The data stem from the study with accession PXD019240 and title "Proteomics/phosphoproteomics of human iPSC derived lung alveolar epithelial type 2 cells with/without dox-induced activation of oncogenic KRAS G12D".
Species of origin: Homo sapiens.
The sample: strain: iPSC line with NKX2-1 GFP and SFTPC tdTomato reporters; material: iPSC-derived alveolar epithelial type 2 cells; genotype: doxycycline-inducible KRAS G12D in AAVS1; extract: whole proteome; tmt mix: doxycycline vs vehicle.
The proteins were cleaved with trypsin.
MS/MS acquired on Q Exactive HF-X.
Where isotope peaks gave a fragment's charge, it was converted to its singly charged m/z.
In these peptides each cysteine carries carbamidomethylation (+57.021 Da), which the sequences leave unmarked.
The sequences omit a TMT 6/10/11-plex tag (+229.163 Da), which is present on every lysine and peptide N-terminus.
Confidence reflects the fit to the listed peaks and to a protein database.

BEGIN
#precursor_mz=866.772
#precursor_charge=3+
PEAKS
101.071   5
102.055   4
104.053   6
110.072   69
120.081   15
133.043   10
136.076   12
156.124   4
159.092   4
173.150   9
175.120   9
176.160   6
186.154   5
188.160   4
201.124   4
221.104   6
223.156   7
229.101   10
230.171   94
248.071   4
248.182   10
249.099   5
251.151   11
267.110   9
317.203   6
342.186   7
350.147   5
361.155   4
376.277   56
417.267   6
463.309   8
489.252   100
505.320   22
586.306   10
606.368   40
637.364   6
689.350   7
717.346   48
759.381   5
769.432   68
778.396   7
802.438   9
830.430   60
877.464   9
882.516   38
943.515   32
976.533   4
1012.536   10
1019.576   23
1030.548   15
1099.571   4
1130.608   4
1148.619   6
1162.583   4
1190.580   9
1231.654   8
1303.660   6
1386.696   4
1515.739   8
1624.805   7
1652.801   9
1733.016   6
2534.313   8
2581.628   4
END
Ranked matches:
1. SGDPMILSCLM(+15.99)EHLYTEK - 0.99
PTMs: oxidation on M11; Elemental formula: C107[13C]8H186N24[15N]2O35S3; Calculated mass: 2597.2945 Da; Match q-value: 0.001; Organism: Homo sapiens; Neutral mass: 2597.294 Da
Marked peaks: 102.055 -> immonium E | 104.053 -> immonium M | 110.072 -> immonium H | 133.043 -> immonium C(cam) | 136.076 -> immonium Y | 201.124 -> internal LS | 223.156 -> internal HL-CO | 229.101 -> internal PM | 230.171 -> cleaved tag | 248.071 -> internal SC | 249.099 -> internal EH-H2O | 251.151 -> internal HL | 267.110 -> internal EH | 317.203 -> b1 | 342.186 -> internal PMI | 361.155 -> internal LSC | 376.277 -> y1 | 489.252 -> b3 | 505.320 -> y2 | 586.306 -> b4 | 606.368 -> y3 | 689.350 -> a5 | 717.346 -> b5 | 769.432 -> y4 | 802.438 -> a6 | 830.430 -> b6 | 882.516 -> y5 | 943.515 -> b7 | 1012.536 -> b8-H2O | 1019.576 -> y6 | 1030.548 -> b8 | 1130.608 -> y7-H2O | 1148.619 -> y7 | 1162.583 -> a9 | 1190.580 -> b9 | 1231.654 -> y8-CH4SO | 1303.660 -> b10 | 1386.696 -> b11-CH4SO | 1515.739 -> b12-CH4SO | 1652.801 -> b13-CH4SO